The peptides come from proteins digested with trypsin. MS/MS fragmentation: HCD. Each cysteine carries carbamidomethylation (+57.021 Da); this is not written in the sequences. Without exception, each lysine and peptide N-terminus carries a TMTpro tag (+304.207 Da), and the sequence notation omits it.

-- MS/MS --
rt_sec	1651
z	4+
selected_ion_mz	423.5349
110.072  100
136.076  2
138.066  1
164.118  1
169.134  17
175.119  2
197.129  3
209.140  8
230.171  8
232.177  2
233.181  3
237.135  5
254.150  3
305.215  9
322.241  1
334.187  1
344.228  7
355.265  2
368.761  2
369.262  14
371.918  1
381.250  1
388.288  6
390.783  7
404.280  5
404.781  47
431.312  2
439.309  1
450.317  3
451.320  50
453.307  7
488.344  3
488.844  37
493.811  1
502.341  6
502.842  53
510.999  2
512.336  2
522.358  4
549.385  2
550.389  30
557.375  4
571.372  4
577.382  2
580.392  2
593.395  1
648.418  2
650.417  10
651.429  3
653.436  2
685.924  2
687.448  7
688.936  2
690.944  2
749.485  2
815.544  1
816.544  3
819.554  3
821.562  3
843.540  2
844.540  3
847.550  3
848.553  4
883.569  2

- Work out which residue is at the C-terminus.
  K, that is, lysine.

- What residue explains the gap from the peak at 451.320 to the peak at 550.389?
  Between the peaks lies a gap of 99.069, matching valine (V), for which the residue mass is 99.068.

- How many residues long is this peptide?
  The peptide is 7 residues long.

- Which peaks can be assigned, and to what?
  m/z 451.320: y1 +K
m/z 550.389: y2 +V
m/z 687.448: y3 +H
m/z 344.228: y3^2
m/z 883.569: y5 +PV
m/z 369.262: b1^2 +K
m/z 404.781: b2^2 +A
m/z 453.307: b3^2 +P
m/z 502.842: b4^2 +V
m/z 571.372: b5^2 +H
m/z 381.250: b5^3
m/z 169.134: int. PV-CO
m/z 197.129: int. PV
m/z 209.140: int. VH-CO
m/z 237.135: int. VH
m/z 334.187: int. PVH
m/z 110.072: Imm-H
m/z 305.215: intact tag

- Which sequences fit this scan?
  KAPVHVK
Confidence: 0.99